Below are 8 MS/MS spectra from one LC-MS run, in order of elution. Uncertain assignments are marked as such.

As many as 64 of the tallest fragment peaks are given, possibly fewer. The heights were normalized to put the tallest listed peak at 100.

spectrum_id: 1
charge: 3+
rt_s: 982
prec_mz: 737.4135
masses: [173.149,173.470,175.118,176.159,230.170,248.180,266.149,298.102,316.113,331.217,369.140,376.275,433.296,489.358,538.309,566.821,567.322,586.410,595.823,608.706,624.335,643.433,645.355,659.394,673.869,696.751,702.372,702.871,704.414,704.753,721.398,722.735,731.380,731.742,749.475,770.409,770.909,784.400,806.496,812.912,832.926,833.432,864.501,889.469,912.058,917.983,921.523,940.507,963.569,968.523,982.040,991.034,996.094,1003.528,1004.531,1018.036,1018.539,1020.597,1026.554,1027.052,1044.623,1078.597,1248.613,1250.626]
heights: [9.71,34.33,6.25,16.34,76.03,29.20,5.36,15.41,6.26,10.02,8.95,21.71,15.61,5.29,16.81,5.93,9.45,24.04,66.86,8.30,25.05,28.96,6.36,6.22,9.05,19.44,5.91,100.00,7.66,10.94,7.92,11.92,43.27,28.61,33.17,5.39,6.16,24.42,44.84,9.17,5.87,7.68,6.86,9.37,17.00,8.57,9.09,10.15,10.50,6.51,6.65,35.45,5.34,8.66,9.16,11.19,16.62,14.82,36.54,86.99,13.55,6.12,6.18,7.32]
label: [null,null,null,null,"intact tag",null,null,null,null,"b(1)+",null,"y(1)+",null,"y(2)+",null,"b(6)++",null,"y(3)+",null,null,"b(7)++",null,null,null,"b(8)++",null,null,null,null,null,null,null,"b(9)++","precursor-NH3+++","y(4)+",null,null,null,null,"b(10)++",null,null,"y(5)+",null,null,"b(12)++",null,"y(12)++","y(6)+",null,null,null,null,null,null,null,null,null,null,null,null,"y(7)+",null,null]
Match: (+229.16)-TGNTK(+229.16)D(+57.02)DVDYPIK(+229.16)
Est. probability: 0.60
Other possibilities: (+229.16)-TGNTK(+229.16)DD(+57.02)VDYPIK(+229.16) (0.10); (+229.16)-TGNTK(+229.16)DDVD(+57.02)YPIK(+229.16) (0.05)
Same sequence; the site is what is uncertain.
Observed mass: 2209.219 Da

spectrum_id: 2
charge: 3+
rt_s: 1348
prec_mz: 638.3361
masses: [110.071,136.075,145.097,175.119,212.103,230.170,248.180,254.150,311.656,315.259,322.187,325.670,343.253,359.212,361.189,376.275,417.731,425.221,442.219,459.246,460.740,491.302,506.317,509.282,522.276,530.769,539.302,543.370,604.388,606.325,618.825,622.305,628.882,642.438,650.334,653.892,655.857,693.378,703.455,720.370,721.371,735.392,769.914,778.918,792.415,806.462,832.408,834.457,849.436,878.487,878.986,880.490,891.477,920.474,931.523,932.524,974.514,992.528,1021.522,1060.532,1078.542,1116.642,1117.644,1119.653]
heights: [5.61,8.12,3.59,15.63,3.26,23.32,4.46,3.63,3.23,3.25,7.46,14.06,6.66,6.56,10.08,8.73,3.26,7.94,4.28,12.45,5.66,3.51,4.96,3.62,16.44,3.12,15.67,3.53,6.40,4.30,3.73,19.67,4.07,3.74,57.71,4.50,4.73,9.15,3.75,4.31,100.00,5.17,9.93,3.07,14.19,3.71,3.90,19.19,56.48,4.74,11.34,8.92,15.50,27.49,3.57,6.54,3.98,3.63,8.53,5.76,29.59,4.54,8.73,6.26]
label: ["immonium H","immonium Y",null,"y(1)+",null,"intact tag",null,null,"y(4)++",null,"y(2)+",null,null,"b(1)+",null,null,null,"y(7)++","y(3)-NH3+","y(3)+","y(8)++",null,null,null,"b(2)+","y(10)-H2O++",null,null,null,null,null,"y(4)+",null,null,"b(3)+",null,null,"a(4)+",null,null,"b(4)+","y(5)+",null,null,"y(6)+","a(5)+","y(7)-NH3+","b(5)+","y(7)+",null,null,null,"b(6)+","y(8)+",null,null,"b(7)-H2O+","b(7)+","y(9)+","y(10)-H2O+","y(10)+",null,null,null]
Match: (+229.16)-EYQALGTAGGLYHFR with an M+1 precursor
Est. probability: 0.99
Formula: C85[13C]4H131N22[15N]O24
Observed mass: 1911.986 Da (M+1 peak)
Order not fixed by the main ion series: none

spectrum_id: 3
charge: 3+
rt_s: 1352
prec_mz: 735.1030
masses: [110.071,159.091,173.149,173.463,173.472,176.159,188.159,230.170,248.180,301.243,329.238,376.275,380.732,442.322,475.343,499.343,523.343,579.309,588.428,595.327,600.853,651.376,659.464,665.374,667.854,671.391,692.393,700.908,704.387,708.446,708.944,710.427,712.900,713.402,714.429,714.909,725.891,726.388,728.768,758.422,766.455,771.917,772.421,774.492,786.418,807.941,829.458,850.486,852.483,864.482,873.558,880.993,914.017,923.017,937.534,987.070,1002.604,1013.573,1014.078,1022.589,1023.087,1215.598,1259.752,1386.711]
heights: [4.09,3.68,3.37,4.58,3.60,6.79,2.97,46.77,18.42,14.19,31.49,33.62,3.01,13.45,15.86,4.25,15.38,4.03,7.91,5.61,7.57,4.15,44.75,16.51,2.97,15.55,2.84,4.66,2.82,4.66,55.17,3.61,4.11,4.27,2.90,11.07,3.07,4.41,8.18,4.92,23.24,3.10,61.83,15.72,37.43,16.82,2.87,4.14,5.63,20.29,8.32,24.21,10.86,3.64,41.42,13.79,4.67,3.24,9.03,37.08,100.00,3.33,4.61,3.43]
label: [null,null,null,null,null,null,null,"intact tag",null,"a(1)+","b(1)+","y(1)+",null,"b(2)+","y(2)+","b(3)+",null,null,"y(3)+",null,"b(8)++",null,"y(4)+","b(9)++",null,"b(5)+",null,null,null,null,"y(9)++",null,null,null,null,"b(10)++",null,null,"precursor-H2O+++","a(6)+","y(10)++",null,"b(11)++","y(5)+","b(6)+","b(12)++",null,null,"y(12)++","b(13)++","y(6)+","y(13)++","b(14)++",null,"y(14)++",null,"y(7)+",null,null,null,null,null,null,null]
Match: (+229.16)-VLGGDDGK(+229.16)EVDAIVK(+229.16) with an M+1 precursor
Est. probability: 0.99
Formula: C89[13C]12H171N20[15N]3O30
Observed mass: 2202.287 Da (M+1 peak)
Order not fixed by the main ion series: G4-D5, G7-K8

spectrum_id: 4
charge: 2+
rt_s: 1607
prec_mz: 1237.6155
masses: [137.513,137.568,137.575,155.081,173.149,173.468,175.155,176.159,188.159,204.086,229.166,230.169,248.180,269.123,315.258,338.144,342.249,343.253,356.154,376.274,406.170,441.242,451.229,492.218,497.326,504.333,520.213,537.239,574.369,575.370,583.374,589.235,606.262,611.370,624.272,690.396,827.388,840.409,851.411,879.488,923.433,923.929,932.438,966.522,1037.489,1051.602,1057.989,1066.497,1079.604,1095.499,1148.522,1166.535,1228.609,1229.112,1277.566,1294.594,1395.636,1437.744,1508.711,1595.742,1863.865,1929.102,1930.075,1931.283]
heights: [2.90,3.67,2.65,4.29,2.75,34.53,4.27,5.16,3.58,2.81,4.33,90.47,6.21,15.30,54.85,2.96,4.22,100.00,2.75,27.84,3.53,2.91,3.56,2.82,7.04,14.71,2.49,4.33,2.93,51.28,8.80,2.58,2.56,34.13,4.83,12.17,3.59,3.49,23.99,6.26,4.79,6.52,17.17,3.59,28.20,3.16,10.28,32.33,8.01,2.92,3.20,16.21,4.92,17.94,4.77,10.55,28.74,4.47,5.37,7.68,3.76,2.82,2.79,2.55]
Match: no peptide assigned
Observed mass: 2473.216 Da

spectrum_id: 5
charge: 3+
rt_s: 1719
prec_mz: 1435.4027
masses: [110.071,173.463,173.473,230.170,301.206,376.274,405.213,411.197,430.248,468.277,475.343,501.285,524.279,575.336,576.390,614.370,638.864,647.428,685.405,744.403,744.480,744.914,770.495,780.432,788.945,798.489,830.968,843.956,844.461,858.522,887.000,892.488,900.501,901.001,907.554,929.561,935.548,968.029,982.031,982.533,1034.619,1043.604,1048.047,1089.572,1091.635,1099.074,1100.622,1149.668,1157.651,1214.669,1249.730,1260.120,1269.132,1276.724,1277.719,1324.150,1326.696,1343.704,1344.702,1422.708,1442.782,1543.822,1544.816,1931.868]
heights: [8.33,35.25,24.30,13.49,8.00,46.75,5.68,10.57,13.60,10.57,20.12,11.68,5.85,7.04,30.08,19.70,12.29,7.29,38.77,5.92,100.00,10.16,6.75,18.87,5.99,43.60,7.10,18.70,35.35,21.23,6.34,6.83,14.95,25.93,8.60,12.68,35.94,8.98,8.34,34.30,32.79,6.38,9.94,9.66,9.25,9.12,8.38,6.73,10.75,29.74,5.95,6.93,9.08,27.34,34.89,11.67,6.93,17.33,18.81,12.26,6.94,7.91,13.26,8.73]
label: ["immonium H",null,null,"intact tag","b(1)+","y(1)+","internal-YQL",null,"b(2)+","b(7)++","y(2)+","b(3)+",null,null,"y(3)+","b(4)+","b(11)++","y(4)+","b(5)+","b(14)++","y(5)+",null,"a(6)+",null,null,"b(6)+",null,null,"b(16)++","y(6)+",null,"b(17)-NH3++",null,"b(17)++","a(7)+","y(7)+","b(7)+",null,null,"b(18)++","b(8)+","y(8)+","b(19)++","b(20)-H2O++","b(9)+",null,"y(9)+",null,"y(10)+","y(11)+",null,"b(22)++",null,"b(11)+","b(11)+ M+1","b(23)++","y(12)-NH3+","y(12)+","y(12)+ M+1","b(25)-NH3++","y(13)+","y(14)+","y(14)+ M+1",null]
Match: (+229.16)-AEAIALHVGGQPGGAQ(+0.98)LYMTC(+57.02)YQLTVEGGGNANPATVK(+229.16) with an M+1 precursor
Est. probability: 0.35
Other possibilities: (+229.16)-AEAIALHVGGQPGGAQLYMTC(+57.02)YQLTVEGGGNANPATVK(+229.16) with an M+2 precursor (0.35); (+229.16)-AEAIALHVGGQPGGAQLYMTC(+57.02)YQ(+0.98)LTVEGGGNANPATVK(+229.16) with an M+1 precursor (0.15)
The extra dalton could be deamidation or an isotope peak.
Observed mass: 4303.186 Da (M+1 peak)

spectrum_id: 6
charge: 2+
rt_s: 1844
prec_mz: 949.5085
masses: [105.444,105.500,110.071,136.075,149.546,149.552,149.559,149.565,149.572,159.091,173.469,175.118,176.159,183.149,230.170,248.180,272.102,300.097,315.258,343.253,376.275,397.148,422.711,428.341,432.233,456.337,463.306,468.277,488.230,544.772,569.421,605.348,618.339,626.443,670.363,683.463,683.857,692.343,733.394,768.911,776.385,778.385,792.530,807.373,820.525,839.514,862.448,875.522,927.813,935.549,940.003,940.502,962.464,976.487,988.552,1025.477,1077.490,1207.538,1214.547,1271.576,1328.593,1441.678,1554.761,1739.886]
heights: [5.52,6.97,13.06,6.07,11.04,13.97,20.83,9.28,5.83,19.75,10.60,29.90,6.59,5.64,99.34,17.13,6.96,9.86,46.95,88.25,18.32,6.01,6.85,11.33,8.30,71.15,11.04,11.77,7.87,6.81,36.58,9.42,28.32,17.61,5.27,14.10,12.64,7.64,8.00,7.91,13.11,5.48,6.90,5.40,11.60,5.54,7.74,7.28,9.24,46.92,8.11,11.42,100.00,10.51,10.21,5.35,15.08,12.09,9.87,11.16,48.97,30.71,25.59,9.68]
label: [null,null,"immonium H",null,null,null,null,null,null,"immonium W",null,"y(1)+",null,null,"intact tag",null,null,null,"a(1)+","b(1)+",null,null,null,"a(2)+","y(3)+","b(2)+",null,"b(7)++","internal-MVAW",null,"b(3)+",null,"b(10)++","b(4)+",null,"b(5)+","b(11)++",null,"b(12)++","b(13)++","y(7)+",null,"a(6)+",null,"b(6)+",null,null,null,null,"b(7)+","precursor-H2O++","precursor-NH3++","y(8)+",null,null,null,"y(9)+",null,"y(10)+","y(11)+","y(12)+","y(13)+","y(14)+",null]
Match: (+229.16)-IILGGHDWGGMVAWR with an M+1 precursor
Est. probability: 0.99
Formula: C85[13C]4H134N23[15N]O20S
Observed mass: 1897.002 Da (M+1 peak)
Order not fixed by the main ion series: none

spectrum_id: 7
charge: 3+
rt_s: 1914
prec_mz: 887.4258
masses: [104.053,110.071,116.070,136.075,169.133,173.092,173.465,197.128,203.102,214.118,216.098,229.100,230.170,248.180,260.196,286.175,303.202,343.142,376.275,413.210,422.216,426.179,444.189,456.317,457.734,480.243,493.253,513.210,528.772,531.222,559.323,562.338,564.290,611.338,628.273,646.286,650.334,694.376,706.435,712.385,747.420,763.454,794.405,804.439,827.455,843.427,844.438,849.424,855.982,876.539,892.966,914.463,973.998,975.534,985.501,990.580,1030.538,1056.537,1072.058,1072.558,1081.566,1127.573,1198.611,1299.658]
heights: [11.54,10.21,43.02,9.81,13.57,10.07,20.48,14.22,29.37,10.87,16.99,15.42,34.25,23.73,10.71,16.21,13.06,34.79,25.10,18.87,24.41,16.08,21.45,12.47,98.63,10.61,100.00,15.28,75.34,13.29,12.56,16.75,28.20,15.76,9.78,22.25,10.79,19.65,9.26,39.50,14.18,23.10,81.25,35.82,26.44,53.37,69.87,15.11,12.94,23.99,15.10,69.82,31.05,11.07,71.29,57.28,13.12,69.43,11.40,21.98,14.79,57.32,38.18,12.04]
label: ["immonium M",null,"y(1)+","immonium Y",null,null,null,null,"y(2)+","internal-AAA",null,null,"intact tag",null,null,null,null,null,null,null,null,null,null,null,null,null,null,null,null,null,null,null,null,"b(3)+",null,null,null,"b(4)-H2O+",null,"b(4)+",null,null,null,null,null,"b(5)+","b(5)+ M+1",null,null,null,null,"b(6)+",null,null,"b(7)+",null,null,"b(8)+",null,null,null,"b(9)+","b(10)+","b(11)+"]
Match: (+229.16)-YFATMAAAAATGQNVGGGEPM(+15.99)NTSP with an M+1 precursor
Est. probability: 0.80
Other possibilities: (+229.16)-YFATMAAAAATGQNVGGGEPM(+15.99)N(+0.98)TSP (0.05)
The extra dalton could be deamidation or an isotope peak.
Observed mass: 2659.256 Da (M+1 peak)

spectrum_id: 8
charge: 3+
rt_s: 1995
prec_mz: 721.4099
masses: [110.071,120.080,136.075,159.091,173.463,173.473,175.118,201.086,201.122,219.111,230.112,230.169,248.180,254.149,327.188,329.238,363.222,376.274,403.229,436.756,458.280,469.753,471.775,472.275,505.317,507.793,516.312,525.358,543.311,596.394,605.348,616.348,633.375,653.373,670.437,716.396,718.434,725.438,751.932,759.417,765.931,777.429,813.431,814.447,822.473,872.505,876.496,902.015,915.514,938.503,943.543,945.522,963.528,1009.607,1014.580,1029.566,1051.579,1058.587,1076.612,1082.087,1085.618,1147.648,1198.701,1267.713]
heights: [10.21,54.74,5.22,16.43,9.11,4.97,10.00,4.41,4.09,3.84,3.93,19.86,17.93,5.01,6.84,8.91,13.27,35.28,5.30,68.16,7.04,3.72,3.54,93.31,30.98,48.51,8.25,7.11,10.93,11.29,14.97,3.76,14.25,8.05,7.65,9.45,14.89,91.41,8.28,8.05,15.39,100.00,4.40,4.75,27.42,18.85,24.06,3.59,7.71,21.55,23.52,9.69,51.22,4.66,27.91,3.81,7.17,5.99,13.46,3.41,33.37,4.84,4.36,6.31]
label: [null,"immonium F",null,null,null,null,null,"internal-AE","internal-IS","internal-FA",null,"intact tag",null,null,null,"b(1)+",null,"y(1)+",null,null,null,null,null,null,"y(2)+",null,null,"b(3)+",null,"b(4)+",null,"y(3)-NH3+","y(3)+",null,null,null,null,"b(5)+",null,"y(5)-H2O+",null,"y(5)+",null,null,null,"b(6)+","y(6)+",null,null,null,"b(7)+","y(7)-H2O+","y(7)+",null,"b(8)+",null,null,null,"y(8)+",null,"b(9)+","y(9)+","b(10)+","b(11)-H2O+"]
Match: (+229.16)-VPVAEFAAAISVGSQEK(+229.16) with an M+1 precursor
Est. probability: 0.99
Formula: C92[13C]8H163N21[15N]2O29
Observed mass: 2161.208 Da (M+1 peak)
Order not fixed by the main ion series: P2-V3, G13-S14

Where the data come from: The material is from Thermochaetoides thermophila. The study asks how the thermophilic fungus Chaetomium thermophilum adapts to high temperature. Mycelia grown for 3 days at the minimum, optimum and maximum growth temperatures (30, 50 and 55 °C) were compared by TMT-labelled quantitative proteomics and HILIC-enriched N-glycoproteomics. Recorded for this sample: strain: CGMCC 3.17990; material: mycelium; medium: CCM medium; time: 3 days growth; temperature: 30, 50 and 55 °C mixed in one TMT set; fraction: 13. Proteins were proteolysed with trypsin. MS2 spectra: HCD, acquired on Q Exactive Plus.